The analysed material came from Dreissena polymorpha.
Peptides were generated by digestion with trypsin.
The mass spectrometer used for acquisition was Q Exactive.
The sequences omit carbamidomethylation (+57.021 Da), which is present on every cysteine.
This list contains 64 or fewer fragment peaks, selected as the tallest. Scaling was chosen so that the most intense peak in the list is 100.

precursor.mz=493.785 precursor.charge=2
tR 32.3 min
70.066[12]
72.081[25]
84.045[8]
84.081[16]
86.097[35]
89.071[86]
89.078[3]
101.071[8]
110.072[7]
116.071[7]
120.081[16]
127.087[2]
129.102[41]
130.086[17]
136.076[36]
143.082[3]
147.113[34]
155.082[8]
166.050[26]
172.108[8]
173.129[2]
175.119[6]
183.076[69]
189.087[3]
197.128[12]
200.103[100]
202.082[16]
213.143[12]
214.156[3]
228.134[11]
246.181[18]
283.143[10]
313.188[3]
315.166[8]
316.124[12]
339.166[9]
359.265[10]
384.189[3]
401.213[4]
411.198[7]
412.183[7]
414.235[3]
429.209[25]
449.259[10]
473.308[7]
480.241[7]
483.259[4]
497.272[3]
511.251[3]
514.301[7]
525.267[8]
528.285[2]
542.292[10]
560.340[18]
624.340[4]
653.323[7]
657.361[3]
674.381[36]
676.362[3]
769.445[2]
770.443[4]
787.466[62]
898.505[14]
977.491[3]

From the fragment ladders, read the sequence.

The precursor ion at m/z 493.785 carries charge 2+, so its neutral mass is 985.555 Da.

The y ions, taken from the C-terminus, build up from water plus a proton (19.018):
y1 147.113: +128.095 = K
y2 246.181: +99.068 = V
y3 359.265: +113.084 = L/I
y4 473.308: +114.043 = N
y5 560.340: +87.032 = S
y6 674.381: +114.041 = N
y7 787.466: +113.085 = L/I
Delta (MH+ - last y): 199.10 = a gap, perhaps A + Q

Reading from the N-terminal end, the b series starts at a proton (1.007):
b2 200.103: +199.096 = a gap, perhaps A + Q
b3 313.188: +113.085 = L/I

Together the steps give <gap 199.096>LNSNLVK, with each open stretch written as its mass. Mass does not tell L from I, so L stands for either.

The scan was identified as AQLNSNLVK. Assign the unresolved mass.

Gap 199.096 -> AQ (199.096)
Total: 985.556 Da calculated, 985.555 Da from the precursor.

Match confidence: very high, 99%
Explained peaks:
y1 147.11
y2 246.18
y3 359.27
y4 473.31
y5 560.34
y6 674.38
y7 787.47
b2 200.10
b3 313.19
y1-H2O 129.10
y1-NH3 130.09
y6-NH3 657.36
y7-NH3 770.44
y8-NH3 898.51
y8-H2O²⁺ 449.26
b2-NH3 183.08
a2 172.11
int. NS 202.08
int. LN 228.13
int. LNS 315.17
int. NSN 316.12
int. SNLV 414.24
int. LNSN 429.21
imm(V) 72.08
imm(Q-NH3) 84.05
imm(K-NH3) 84.08
imm(L/I) 86.10
imm(Q) 101.07